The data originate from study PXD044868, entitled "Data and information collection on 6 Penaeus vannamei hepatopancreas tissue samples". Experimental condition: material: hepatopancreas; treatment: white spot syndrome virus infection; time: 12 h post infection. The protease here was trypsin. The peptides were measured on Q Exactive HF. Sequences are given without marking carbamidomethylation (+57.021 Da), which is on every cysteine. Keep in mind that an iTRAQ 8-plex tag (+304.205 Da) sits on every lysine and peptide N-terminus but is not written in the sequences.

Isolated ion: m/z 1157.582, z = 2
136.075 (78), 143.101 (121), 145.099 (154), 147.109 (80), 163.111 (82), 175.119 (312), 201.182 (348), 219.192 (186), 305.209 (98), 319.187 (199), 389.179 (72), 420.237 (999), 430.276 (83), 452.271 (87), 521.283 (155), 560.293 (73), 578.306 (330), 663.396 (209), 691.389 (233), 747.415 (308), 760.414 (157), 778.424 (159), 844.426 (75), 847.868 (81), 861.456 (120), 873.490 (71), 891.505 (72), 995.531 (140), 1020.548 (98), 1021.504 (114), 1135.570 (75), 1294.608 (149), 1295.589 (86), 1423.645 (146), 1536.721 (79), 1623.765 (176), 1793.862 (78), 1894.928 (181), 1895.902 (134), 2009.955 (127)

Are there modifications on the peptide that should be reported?
No.

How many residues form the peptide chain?
Length: 18 residues.

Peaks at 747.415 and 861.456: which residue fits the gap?
Difference 114.041, in line with asparagine (N) (residue mass 114.043).

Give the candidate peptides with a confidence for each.
1. DTGISIECLCNPGYALAR (confident, 99%)

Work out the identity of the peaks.
136.075 imm Y, 175.119 y1, 305.209 tag ion, 389.179 int(PGYA), 420.237 b1, 430.276 y4, 521.283 b2, 560.293 b3-H2O, 578.306 b3, 663.396 a4, 691.389 b4, 747.415 y7, 760.414 b5-H2O, 778.424 b5, 844.426 y8-NH3, 861.456 y8, 873.490 b6-H2O, 891.505 b6, 1020.548 b7, 1294.608 y11, 1423.645 y12, 1536.721 y13, 1623.765 y14, 1793.862 y16, 1894.928 y17

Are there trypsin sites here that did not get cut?
No, none.

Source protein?
Fibrillin-2 (C7M84_007946, A0A3R7MDR2), residues 230 to 247 (not unique: other genes encoding it, 1).

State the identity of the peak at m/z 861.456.
mz=861.456; ion=y8; description=the last 8 residues (NPGYALAR), charge 1+

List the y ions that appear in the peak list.
y1, y4, y7, y8, y11, y12, y13, y14, y16 and y17.